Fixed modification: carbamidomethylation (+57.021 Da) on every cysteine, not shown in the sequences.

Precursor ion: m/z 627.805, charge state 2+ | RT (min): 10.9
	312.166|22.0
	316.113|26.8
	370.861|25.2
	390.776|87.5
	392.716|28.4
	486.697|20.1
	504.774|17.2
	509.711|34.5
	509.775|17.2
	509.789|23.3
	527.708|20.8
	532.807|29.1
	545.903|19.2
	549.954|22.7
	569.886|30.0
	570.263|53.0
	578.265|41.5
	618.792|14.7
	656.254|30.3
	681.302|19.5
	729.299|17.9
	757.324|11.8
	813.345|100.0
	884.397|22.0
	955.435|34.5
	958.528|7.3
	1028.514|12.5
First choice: VSLAAGGEEEHR
Confidence in the match: 90%
Other possibilities: none
Modified residues: none | Calculated mass: 1253.6000 Da | Cleavages seen: 5 of 11 | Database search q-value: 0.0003 | Taxon: Bos taurus | Measured neutral mass: 1253.595 Da
Peak assignments:
mz,ion
570.263,y4
813.345,y7 +GGE
884.397,y8 +A
955.435,y9 +A
578.265,y11(2+) +SL
681.302,y5-18
618.792,p-18(2+)
316.113,internal-GEE

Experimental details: This sample is of Bos taurus origin. Cleaved with trypsin. MS used: timsTOF.